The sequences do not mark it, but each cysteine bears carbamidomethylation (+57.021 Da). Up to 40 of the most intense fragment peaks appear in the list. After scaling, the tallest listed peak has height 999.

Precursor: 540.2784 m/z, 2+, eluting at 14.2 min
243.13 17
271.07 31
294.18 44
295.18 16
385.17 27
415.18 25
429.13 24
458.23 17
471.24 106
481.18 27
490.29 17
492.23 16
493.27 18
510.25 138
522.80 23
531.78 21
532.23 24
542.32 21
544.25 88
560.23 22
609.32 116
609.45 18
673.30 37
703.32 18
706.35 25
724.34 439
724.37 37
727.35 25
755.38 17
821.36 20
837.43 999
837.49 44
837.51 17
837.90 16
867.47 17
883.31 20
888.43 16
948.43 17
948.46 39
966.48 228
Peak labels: y2 = 294.18; y4 = 510.25; y5 = 609.32; y6 = 724.34; y7 = 837.43; y8 = 966.48; b2 = 243.13; b4 = 471.24; y6-18 = 706.35; y8-18 = 948.46; prec-17^2+ = 531.78
Possible sequences:
1) LEIDVTDFK (0.99)
Mods: none
Error: -11.5 ppm
Cleavage: one end was not made by the enzyme
Stretches of unproven order: T6-D7, F8-K9

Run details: Proteins were digested with trypsin. MS/MS on timsTOF Pro, fragmentation by CID.